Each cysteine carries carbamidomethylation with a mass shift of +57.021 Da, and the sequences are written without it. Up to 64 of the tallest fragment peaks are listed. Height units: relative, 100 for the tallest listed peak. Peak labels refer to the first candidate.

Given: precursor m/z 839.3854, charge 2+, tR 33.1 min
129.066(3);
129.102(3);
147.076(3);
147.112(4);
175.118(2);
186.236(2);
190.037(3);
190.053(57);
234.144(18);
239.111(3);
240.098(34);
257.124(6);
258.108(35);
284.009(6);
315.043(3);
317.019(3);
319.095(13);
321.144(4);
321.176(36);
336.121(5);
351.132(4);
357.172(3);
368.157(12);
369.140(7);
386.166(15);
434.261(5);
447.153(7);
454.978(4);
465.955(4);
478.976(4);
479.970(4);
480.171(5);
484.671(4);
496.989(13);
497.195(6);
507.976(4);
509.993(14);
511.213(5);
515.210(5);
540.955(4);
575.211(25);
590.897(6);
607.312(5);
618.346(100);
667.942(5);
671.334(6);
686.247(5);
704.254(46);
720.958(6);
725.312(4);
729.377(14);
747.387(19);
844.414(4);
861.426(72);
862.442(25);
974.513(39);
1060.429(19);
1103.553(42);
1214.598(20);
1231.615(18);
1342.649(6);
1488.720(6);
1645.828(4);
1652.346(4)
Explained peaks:
- y1+, 147.112
- y2+, 234.144
- y3+, 321.176
- y4+, 434.261
- y6+, 618.346
- y7+, 747.387
- y8+, 861.426
- y9+, 974.513
- y10+, 1103.553
- y11+, 1231.615
- y13+, 1488.720
- b1+, 190.053
- b2+, 319.095
- b3+, 447.153
- b4+, 575.211
- b5+, 704.254
- b8+, 1060.429
- y1-H2O+, 129.102
- y7-H2O+, 729.377
- y11-NH3+, 1214.598
- y11-H2O++, 607.312
- y12-NH3+, 1342.649
- y12-H2O++, 671.334
- b4-CH4SO+, 511.213
- b5-H2O+, 686.247
- int EQ-H2O, 240.098
- int QQ, 257.124
- int EQ, 258.108
- int EQQ-H2O, 368.157
- int EQQ, 386.166
- int EQQE, 515.210
Peptide candidates: {"[Acetyl]-M[Oxidation]EQQEINEPSLSSK": "secure, 99%"}
Monoisotopic mass: 1676.7563 Da
Precursor error: -0.1 ppm
Explained intensity: 80%
Protein's organism: Homo sapiens
Order taken from the database: P9-S10

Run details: The analysed material came from Homo sapiens. Method used for fragmentation: HCD.